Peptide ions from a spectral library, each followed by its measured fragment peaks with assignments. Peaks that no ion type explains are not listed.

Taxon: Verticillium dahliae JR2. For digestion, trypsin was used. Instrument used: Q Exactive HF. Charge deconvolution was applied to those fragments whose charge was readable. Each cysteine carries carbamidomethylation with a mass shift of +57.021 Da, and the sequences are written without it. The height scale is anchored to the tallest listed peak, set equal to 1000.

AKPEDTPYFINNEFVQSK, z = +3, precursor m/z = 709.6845
147.113 = 168 y1
200.139 = 302 b2
227.103 = 134 internal-PE
228.135 = 167 internal-IN
229.094 = 138 internal-NN
234.146 = 421 y2
244.092 = 116 internal-NE
261.122 = 190 internal-PY
342.129 = 246 internal-PED
344.193 = 325 y3-H2O
345.176 = 303 y3-NH3
358.135 = 203 internal-NNE
362.204 = 531 y3
391.162 = 127 internal-NEF
408.193 = 174 internal-PYF
461.274 = 442 y4
608.343 = 724 y5
642.312 = 269 b6
703.294 = 144 internal-PEDTPY
737.383 = 346 y6
851.428 = 343 y7
884.417 = 166 b8-H2O
902.425 = 915 b8
948.439 = 564 y8-NH3
965.469 = 1000 y8
1031.487 = 119 b9-H2O
1032.474 = 162 b9-NH3
1049.495 = 853 b9
1061.530 = 164 y9-NH3
1078.552 = 341 y9
Reliability: very strong

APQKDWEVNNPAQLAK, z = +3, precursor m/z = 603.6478
129.102 = 121 y1-H2O
130.086 = 42 y1-NH3
141.102 = 378 a2
147.113 = 51 y1
159.091 = 150 immonium W
169.097 = 393 b2
218.149 = 124 y2
226.117 = 39 internal-PQ
242.150 = 45 internal-QL
297.155 = 287 b3
313.184 = 40 internal-AQL
314.192 = 159 y6(2+)
331.233 = 114 y3
410.239 = 73 internal-PAQL
459.292 = 55 y4
481.274 = 53 internal-PAQLA
530.328 = 63 y5
627.384 = 1000 y6
726.363 = 52 b6
741.422 = 186 y7
855.410 = 214 b7
1068.508 = 34 b9
Reliability: very strong

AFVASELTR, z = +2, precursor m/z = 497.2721
72.081 = 237 immonium V
74.061 = 18 immonium T
84.045 = 19 immonium E-H2O
86.097 = 211 immonium L/I
102.057 = 17 immonium E
120.081 = 556 immonium F
143.118 = 159 internal-VA-CO
171.112 = 120 internal-VA
175.119 = 156 y1
191.118 = 1000 a2
197.129 = 20 internal-LT-H2O
215.138 = 25 internal-LT
219.113 = 836 b2
259.141 = 30 y2-NH3
276.165 = 28 y2
318.181 = 134 b3
389.249 = 87 y3
518.292 = 28 y4
605.326 = 489 y5
659.339 = 19 y6-NH3
676.363 = 927 y6
775.433 = 701 y7
Reliability: very strong

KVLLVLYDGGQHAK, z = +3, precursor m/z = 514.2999
110.072 = 63 immonium H
129.103 = 287 y1-H2O
130.087 = 23 y1-NH3
136.076 = 1000 immonium Y
147.113 = 51 y1
185.166 = 107 internal-VL-CO
199.181 = 68 internal-LL-CO
200.176 = 28 a2
209.103 = 56 internal-HA
210.160 = 21 b2-H2O
213.160 = 138 internal-VL
218.150 = 75 y2
227.176 = 105 internal-LL
228.173 = 25 b2
251.102 = 25 internal-YD-CO
279.098 = 83 internal-YD
313.258 = 24 a3
323.244 = 19 b3-H2O
324.228 = 33 b3-NH3
326.244 = 224 internal-VLL
341.256 = 57 b3
355.210 = 168 y3
380.170 = 22 internal-GGQH
392.182 = 31 internal-LYD
426.344 = 25 a4
437.314 = 58 b4-NH3
438.204 = 54 y8(2+)
439.325 = 85 internal-LLVL
454.340 = 231 b4
525.415 = 92 a5
536.377 = 49 b5-NH3
540.288 = 26 y5
553.407 = 473 b5
597.310 = 599 y6
638.497 = 86 a6
666.492 = 348 b6
694.328 = 54 y7-H2O
695.318 = 20 y7-NH3
712.338 = 737 y7
857.384 = 26 y8-H2O
858.374 = 16 y8-NH3
875.398 = 431 y8
988.480 = 163 y9
1087.553 = 24 y10
Reliability: very strong